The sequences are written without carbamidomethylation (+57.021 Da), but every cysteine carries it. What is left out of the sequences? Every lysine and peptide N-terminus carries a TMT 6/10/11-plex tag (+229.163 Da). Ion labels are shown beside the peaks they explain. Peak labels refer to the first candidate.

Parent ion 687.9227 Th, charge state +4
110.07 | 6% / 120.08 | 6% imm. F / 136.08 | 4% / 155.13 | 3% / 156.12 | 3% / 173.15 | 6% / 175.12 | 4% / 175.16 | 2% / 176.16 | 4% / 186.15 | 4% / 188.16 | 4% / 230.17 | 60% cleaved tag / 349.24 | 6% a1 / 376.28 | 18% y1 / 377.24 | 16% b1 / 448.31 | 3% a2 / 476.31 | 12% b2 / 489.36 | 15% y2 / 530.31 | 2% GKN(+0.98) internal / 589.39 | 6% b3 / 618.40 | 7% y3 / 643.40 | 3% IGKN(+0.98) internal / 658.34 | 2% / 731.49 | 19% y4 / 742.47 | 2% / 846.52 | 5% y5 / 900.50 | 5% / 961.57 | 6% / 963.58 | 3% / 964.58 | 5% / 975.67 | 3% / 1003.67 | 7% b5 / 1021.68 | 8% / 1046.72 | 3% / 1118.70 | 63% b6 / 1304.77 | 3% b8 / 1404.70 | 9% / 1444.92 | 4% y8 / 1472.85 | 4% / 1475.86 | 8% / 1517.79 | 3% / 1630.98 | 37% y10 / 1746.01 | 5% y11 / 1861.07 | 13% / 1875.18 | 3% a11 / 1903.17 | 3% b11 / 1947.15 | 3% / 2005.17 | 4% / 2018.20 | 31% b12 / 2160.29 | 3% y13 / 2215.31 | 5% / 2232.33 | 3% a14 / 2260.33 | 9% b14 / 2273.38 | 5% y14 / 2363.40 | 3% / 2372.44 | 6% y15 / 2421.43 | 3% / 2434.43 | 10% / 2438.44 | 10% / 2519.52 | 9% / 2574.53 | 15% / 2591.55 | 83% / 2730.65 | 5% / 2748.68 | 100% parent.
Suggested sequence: FVIGKN(+0.98)GEKLQDLELK
Posterior probability: 99%
Modified residues: deamidation on N6; Formula: C115[13C]16H218N24[15N]4O34; Theoretical neutral mass: 2747.6608 Da; Backbone bonds with an ion: 11 of 15; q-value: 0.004

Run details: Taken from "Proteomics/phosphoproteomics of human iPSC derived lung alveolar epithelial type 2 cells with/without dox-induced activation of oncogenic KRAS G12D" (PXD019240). Sample source (organism): Homo sapiens. The protease here was trypsin. Acquired on Q Exactive HF-X. Fragments with a clear isotope pattern were recalculated as singly charged ions.